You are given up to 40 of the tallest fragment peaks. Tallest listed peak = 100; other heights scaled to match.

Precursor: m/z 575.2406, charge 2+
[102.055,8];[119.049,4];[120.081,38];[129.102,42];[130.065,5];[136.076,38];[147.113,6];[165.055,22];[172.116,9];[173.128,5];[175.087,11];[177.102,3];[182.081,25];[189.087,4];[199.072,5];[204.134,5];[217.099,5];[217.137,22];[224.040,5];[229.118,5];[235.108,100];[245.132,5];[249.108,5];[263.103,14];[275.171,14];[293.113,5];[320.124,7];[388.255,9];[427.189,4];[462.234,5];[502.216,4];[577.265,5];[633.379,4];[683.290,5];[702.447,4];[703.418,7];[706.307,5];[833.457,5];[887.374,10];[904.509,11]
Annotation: {"y1": 182.081, "y5": 683.290, "y7": 887.374, "b2": 263.103, "b3": 320.124, "y2-H2O": 293.113, "a2": 235.108, "internal-GFKE": 462.234, "internal-KEDE": 502.216, "Imm-E": 102.055, "Imm-F": 120.081, "Imm-Y": 136.076}
Best match: DFGFKEDEY
Confidence: fairly high, 95%
Mass error: +0.4 ppm
Share of listed intensity explained: 52%
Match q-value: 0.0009
Protein match: GTPase Era (era, P42182)
Precursor neutral mass: 1148.467 Da
Order not shown by the fragments: D1-F2, K5-E8

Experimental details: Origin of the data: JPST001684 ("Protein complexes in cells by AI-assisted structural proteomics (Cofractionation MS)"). Sample origin: Bacillus subtilis subsp. subtilis str. 168. The sample: strain: 168. Digestion was done with trypsin. Measurements were performed with Q Exactive as the instrument.